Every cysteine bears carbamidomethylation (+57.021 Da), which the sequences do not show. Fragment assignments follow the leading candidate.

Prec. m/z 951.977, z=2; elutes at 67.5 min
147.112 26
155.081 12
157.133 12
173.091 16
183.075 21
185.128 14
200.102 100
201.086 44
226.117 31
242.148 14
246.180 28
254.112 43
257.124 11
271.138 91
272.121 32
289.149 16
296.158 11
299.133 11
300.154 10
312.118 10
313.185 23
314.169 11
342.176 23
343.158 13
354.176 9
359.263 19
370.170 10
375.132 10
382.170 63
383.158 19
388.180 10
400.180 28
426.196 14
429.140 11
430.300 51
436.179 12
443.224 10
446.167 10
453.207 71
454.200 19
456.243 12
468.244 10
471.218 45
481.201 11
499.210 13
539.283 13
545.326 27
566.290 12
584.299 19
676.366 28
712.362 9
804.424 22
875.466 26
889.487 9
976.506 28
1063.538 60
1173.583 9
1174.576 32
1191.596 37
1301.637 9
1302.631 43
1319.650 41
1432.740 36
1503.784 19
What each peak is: 147.112 y1 +K, 246.180 y2 +V, 359.263 y3 +L, 430.300 y4 +A, 545.326 y5 +D, 676.366 y6 +M, 804.424 y7 +Q, 875.466 y8 +A, 976.506 y9 +T, 1063.538 y10 +S, 1191.596 y11 +Q, 1319.650 y12 +Q, 1432.740 y13 +L, 1503.784 y14 +A, 201.086 b2 +EA, 272.121 b3 +A, 400.180 b4 +Q, 471.218 b5 +A, 584.299 b6 +L, 712.362 b7 +Q, 1173.583 y11-H2O, 1174.576 y11-NH3, 1301.637 y12-H2O, 1302.631 y12-NH3, 183.075 b2-H2O, 254.112 b3-H2O, 382.170 b4-H2O, 383.158 b4-NH3, 453.207 b5-H2O, 566.290 b6-H2O, 173.091 a2, 443.224 a5, 157.133 internal-AL-CO, 185.128 internal-AL, 200.102 internal-AQ, 242.148 internal-LQ, 257.124 internal-QQ, 271.138 internal-AAQ, 300.154 internal-DAL, 313.185 internal-QAL, 342.176 internal-AAQA, 375.132 internal-QMD, 388.180 internal-QSTA, 446.167 internal-AQMD
Hits:
- EAAQALQQSTAQMDALVK 99%
Formula: C79H135N23O29S; Matched intensity: 84%; Backbone bonds with an ion: 16 of 17; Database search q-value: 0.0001; Protein's organism: Nitrospira moscoviensis; Observed mass: 1901.939 Da; Order taken from the database: E1-A2

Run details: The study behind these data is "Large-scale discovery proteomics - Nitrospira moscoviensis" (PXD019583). The material is from Nitrospira moscoviensis. Sample conditions: run type: fraction series; strain: M-1; genome: NZ_CP011801.1; material: cells; medium: NOB mineral salts medium with nitrite; setting: membrane bioreactor, steady state; extract: soluble protein fraction, high pH reversed-phase fractionated; fraction: high pH fraction 4. Proteolytic enzyme: trypsin. Instrument used: Q Exactive.